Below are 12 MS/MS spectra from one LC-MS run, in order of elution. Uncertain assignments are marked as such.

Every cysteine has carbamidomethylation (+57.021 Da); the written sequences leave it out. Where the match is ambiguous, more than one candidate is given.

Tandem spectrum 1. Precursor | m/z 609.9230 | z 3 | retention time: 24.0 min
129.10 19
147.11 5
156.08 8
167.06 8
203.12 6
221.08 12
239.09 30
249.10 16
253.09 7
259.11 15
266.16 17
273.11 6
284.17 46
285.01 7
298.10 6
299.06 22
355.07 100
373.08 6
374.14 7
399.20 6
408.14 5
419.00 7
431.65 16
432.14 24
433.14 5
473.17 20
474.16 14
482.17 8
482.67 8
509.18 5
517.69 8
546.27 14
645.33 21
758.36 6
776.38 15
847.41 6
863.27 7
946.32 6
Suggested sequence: QHCHSDDTAMVFN[Deamidated]HK - 0.99
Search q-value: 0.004
Matched peaks: {"y2": 284.17, "b7-NH3++": 432.14, "y5": 645.33, "y1-H2O": 129.10, "y2-H2O": 266.16, "b7-H2O++": 431.65, "b2-NH3": 249.10, "y6": 776.38, "y4": 546.27, "b8-NH3++": 482.67, "b8-H2O++": 482.17, "b9-H2O++": 517.69, "b6-H2O++": 374.14, "b7-NH3": 863.27, "y7": 847.41, "b4-H2O++": 273.11, "y3": 399.20, "y1": 147.11, "b3-H2O": 408.14}

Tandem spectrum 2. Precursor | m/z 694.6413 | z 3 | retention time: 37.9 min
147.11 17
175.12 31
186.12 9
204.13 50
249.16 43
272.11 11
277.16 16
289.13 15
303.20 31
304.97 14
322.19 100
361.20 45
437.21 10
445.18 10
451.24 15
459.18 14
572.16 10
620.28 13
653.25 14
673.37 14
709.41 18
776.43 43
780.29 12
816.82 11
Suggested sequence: CKEMCAHVECPTGAFVGK at M+1 - 0.90
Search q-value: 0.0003
Matched peaks: {"y2": 204.13, "y8": 776.43, "y3": 303.20, "y1": 147.11, "b2": 289.13, "b10++": 653.25, "b7++": 459.18, "b6": 780.29, "b2-NH3": 272.11, "int. AHVE": 437.21, "y2-H2O": 186.12}

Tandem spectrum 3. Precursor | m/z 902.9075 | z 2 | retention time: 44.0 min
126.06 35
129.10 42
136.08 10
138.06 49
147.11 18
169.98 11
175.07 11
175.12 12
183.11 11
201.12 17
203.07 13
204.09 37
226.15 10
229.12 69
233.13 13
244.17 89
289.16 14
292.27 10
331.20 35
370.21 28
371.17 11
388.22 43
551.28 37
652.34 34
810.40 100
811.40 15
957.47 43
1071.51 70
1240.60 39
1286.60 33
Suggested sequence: LDSSDSQNFGTTYGSPK at M+1 - 0.99
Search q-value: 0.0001
Matched peaks: {"y8": 810.40, "y2": 244.17, "y10": 1071.51, "b2": 229.12, "y9": 957.47, "y4": 388.22, "y1-H2O": 129.10, "y5": 551.28, "y3": 331.20, "y6": 652.34, "y12": 1286.60, "y4-H2O": 370.21, "y1": 147.11, "a2": 201.12, "int. DS": 203.07, "int. SS": 175.07, "y2-H2O": 226.15, "imm(Y)": 136.08}

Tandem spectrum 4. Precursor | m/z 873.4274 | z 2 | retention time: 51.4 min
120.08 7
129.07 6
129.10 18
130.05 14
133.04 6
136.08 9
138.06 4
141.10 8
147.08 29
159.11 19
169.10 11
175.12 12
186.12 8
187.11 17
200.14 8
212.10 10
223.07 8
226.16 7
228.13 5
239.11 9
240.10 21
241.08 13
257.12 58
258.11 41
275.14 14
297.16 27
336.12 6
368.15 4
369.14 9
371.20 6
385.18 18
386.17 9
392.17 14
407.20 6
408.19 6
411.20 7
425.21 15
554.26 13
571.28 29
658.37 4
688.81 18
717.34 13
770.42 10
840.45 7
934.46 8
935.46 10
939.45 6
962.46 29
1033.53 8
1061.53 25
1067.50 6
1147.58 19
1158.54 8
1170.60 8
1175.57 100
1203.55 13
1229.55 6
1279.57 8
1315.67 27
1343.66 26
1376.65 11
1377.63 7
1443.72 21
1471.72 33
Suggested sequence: YGDVLREEVNPAQQQ - 0.99
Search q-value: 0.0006
Matched peaks: {"b10": 1175.57, "y2-H2O": 257.12, "y2-NH3": 258.11, "b13": 1471.72, "y1": 147.08, "y5": 571.28, "b8": 962.46, "int. PAQ": 297.16, "a12": 1315.67, "b12": 1343.66, "b9": 1061.53, "a13": 1443.72, "a10": 1147.58, "y3-H2O": 385.18, "int. PAQQ": 425.21, "y1-NH3": 130.05, "y2": 275.14, "y5-NH3": 554.26, "int. PA": 169.10, "int. NP": 212.10, "imm(Y)": 136.08, "y3-NH3": 386.17, "a9": 1033.53, "b10-NH3": 1158.54, "int. PA-CO": 141.10, "a8": 934.46, "int. NPAQ": 411.20, "y1-H2O": 129.07, "b3": 336.12}

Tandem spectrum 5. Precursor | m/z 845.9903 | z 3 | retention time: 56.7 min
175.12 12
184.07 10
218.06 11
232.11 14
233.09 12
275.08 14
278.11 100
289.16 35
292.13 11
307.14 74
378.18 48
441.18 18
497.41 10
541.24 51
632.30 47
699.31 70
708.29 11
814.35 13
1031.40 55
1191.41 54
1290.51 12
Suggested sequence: YNYQGVDMNCVCGCDGTYACK at M+1 - 0.98
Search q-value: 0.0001
Matched peaks: {"b2": 278.11, "y2": 307.14, "y6": 699.31, "y9": 1031.40, "y10": 1191.41, "y4": 541.24, "y3": 378.18, "b3": 441.18, "int. NC": 275.08, "y7": 814.35, "y11": 1290.51, "int. YQ": 292.13, "int. CG": 218.06, "b6-NH3": 708.29}

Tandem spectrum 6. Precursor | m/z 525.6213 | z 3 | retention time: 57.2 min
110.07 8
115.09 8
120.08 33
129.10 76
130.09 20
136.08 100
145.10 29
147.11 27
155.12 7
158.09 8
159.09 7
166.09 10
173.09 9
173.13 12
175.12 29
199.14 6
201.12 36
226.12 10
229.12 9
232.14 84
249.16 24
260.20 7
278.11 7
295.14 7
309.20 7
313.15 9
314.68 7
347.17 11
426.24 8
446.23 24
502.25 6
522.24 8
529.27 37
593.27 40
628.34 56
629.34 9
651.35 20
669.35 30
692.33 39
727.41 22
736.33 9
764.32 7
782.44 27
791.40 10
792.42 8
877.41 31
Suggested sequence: DLKPQSIVVM[Oxidation]VDGR at M+2 - 0.99
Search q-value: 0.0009
Matched peaks: {"y2": 232.14, "y6-CH4SO": 628.34, "y5": 593.27, "y6": 692.33, "y5-CH4SO": 529.27, "a2": 201.12, "b6": 669.35, "y1": 175.12, "b7": 782.44, "y4": 446.23, "y7-CH4SO": 727.41, "b6-H2O": 651.35, "y3": 347.17, "y7": 791.40, "b2": 229.12, "int. PQS": 313.15, "y1-NH3": 158.09, "int. PQSI": 426.24, "int. PQS-H2O": 295.14}

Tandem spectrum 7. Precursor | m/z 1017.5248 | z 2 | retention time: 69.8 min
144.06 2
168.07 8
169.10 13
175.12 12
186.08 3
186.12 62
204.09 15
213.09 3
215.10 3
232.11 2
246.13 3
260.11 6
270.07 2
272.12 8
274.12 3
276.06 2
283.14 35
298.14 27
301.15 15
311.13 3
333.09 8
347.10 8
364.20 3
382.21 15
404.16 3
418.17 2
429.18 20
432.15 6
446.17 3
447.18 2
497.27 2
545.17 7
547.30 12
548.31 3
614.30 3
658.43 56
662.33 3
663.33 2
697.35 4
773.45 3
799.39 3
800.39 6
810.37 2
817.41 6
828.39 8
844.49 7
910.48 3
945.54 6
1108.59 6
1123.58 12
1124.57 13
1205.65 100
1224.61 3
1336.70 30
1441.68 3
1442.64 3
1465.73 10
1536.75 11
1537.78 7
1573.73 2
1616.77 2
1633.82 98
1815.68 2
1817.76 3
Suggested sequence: VDGKPAEMPYTADGLSILR at M+1 - 0.99
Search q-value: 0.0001
Matched peaks: {"y11": 1205.65, "y15": 1633.82, "int. GK": 186.12, "y6": 658.43, "y12": 1336.70, "int. PAE": 298.14, "int. PAEM": 429.18, "int. DGK": 301.15, "b4-H2O": 382.21, "int. PA": 169.10, "y1": 175.12, "y14": 1536.75, "y13": 1465.73, "b3": 272.12, "b8": 828.39, "y8": 844.49, "y15++": 817.41, "y9": 945.54, "a8": 800.39, "y10": 1108.59, "b7": 697.35, "y7": 773.45, "b2": 215.10, "b8-H2O": 810.37, "y15-NH3": 1616.77, "b5": 497.27}

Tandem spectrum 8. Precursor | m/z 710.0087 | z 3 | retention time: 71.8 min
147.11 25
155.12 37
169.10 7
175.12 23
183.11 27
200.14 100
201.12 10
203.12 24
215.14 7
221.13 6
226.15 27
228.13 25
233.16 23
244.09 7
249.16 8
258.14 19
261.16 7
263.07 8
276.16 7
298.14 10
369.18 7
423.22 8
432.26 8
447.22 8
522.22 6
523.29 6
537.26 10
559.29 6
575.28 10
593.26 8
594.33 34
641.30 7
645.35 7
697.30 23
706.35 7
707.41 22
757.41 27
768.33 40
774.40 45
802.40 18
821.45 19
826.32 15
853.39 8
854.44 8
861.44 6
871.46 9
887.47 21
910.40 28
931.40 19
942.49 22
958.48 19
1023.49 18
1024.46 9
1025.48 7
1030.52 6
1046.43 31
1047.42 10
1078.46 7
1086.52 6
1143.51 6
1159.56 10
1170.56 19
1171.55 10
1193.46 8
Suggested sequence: HHVSIAEIYENELADMEK - 0.90
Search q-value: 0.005
Matched peaks: {"b7": 774.40, "y1": 147.11, "b8": 887.47, "y2-H2O": 258.14, "y5": 593.26, "y9": 1078.46, "y2": 276.16, "b6": 645.35, "y6": 706.35, "y4": 522.22}

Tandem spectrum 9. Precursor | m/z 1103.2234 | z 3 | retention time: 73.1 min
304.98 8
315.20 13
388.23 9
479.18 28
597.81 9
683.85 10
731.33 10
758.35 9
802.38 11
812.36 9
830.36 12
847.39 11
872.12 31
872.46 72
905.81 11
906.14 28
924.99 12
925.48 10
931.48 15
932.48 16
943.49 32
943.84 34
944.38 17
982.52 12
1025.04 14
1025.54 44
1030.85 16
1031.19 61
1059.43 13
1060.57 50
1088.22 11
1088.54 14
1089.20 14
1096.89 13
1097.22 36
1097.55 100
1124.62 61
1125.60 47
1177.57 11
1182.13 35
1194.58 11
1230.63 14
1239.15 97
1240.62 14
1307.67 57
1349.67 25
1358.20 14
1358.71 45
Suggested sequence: TDFDLTHNDKASIVNAVVATPFNRYENVR at M+1 - 0.90
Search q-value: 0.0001
Matched peaks: {"y8": 1097.55, "y22++": 1239.15, "y20++": 1124.62, "y23++": 1307.67, "y19++": 1060.57, "y24++ 13C": 1358.71, "y18++ 13C": 1025.54, "parent-NH3+++": 1097.22, "y21++": 1182.13, "b4": 479.18, "y11-NH3": 1349.67, "y18++": 1025.04, "y24++": 1358.20, "y22-NH3++": 1230.63, "parent-H2O+++": 1096.89, "b9": 1059.43, "b7": 830.36, "y16++": 924.99, "y9-NH3": 1177.57, "a7": 802.38, "y11++": 683.85, "y9++": 597.81, "y3": 388.23, "b7-H2O": 812.36}

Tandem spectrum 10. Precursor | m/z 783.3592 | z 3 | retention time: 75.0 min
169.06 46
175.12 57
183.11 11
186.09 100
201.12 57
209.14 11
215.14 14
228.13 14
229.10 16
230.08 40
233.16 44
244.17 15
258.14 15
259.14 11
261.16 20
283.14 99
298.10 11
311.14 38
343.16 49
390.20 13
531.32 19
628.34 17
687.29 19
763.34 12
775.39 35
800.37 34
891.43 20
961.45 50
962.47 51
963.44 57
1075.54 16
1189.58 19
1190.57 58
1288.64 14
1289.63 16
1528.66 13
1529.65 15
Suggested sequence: FYAWETNM[Oxidation]VDIADEDVKER at M+1 - 0.80; or FYAW[Oxidation]ETNMVDIADEDVKER at M+1 - 0.10
These differ only in where the modification sits.
Matched peaks under the best match: {"a2": 283.14, "y1": 175.12, "y8": 961.45, "b2": 311.14, "y6": 775.39, "y4": 531.32, "y10": 1189.58, "y5-H2O": 628.34, "y11": 1288.64}

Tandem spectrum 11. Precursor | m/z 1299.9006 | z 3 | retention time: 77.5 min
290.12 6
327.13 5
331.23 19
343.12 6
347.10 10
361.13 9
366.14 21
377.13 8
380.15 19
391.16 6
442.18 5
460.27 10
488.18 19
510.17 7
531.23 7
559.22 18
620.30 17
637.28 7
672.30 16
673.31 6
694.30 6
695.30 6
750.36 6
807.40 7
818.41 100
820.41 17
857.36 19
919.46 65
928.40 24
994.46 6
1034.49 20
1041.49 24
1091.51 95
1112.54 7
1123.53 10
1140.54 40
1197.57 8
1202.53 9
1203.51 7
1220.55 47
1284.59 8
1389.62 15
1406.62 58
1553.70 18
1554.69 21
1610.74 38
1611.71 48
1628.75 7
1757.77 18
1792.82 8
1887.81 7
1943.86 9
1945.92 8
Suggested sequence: FSCNKGYALVGSDTQYCGEFGFWEGDTPTCEAIK at M+3 - 0.98
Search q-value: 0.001
Matched peaks: {"y7": 818.41, "y10": 1091.51, "y8": 919.46, "y12": 1406.62, "b15-NH3": 1611.71, "y11": 1220.55, "b10": 1140.54, "y14": 1610.74, "b8": 928.40, "b9": 1041.49, "y13 13C": 1554.69, "y9": 1034.49, "y3": 331.23, "int. PTCE": 488.18, "b7": 857.36, "y15": 1757.77, "y13": 1553.70, "int. PTCEA": 559.22, "y5": 620.30, "y12-NH3": 1389.62, "int. CGE": 347.10, "b10-NH3": 1123.53, "y4": 460.27, "y17": 1943.86, "y11-H2O": 1202.53, "b11": 1197.57, "b3-H2O": 377.13, "b12": 1284.59, "b5": 637.28, "int. YCGE": 510.17, "b15": 1628.75, "y11-NH3": 1203.51, "y12-NH3++": 695.30, "b6": 694.30}

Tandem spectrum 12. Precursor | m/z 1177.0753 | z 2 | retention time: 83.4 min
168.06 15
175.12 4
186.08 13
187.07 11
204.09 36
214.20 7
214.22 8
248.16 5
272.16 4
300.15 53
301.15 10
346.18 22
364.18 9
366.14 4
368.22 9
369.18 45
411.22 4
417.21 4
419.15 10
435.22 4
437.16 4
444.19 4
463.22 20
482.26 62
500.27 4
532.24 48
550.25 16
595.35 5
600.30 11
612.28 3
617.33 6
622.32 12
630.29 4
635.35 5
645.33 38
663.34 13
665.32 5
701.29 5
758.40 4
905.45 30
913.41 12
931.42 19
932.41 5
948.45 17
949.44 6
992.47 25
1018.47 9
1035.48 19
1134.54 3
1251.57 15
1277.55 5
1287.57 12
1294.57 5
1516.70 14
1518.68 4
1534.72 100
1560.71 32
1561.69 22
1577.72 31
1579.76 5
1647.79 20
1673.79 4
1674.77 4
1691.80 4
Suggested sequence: DAIYSILPSVCVSPADMK[Carbamyl]DTK - 0.65; or DAIYSILPSVCVSPADMKDTK[Carbamyl] - 0.05
These differ only in where the modification sits.
Matched peaks under the best match: {"b3": 300.15, "b5-H2O": 532.24, "b6-H2O": 645.33, "y14-NH3": 1560.71, "y14": 1577.72, "int. IYS-H2O": 346.18, "b4": 463.22, "y8-NH3": 931.42, "y9": 1035.48, "y8": 948.45, "b5": 550.25, "b6": 663.34, "b2": 187.07, "int. IYS": 364.18, "y11-NH3": 1277.55, "y2": 248.16, "y5": 665.32, "int. PADMK[Carbamyl]D": 701.29, "y11": 1294.57, "int. PSVCVS": 630.29, "int. PSVC": 444.19, "a3": 272.16, "y15-NH3": 1673.79, "a4": 435.22, "y10": 1134.54}

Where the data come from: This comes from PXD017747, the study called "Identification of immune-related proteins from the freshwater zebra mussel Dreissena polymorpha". Organism of origin: Dreissena polymorpha. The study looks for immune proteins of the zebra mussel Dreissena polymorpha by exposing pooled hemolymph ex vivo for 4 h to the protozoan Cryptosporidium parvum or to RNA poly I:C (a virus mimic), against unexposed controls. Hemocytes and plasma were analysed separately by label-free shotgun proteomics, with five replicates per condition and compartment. Hemolymph centrifuged into hemocytes (Tri-reagent extraction) and plasma (acetone precipitation); short SDS-PAGE migration, single band, trypsin digestion; nanoLC C18 90 min gradient, Q Exactive HF data-dependent Top20, spectral counting. Proteins were subjected to digestion with trypsin. Recorded on Q Exactive HF.